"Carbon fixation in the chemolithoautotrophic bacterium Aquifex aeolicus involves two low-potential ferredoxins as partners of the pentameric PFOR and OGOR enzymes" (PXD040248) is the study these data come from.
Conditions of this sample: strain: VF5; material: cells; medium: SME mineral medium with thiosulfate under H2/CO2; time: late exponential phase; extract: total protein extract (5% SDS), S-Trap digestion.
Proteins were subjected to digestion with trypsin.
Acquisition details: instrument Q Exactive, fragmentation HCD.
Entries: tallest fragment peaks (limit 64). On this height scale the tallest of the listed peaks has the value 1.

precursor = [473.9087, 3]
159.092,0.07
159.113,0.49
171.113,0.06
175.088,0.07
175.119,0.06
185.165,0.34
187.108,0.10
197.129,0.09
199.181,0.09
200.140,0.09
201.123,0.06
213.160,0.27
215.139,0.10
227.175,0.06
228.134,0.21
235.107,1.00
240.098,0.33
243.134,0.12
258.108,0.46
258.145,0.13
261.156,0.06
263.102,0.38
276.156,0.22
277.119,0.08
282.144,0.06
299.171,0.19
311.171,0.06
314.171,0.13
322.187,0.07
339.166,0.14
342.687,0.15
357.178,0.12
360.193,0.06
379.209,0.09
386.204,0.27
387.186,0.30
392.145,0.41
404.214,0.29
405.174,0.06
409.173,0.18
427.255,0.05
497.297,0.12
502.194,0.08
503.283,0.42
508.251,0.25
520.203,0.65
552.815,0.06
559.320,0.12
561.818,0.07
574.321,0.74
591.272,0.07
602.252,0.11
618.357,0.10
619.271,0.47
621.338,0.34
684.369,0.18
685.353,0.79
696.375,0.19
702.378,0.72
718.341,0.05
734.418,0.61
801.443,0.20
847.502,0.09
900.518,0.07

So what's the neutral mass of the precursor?
Multiplying (m/z − 1.00728) by 3 gives a neutral mass of 1418.704 Da.

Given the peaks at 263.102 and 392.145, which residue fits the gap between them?
Taking the difference yields 129.043, in agreement with glutamate (E), residue mass 129.043.

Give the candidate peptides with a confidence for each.
DFEQVVQAVQEK - 0.99

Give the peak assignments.
276.16 y2, 404.21 y3, 503.28 y4, 574.32 y5, 702.38 y6, 801.44 y7, 900.52 y8, 263.10 b2, 392.15 b3, 520.20 b4, 619.27 b5, 718.34 b6, 258.15 y2-H2O, 386.20 y3-H2O, 387.19 y3-NH3, 684.37 y6-H2O, 685.35 y6-NH3, 342.69 y6-H2O++, 502.19 b4-H2O, 235.11 a2, 171.11 internal AV, 200.14 internal QV-CO, 228.13 internal QV, 240.10 internal EQ-H2O, 258.11 internal EQ, 277.12 internal FE, 299.17 internal VQA, 339.17 internal EQV-H2O, 357.18 internal EQV, 405.17 internal FEQ

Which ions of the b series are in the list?
b2, b3, b4, b5 and b6.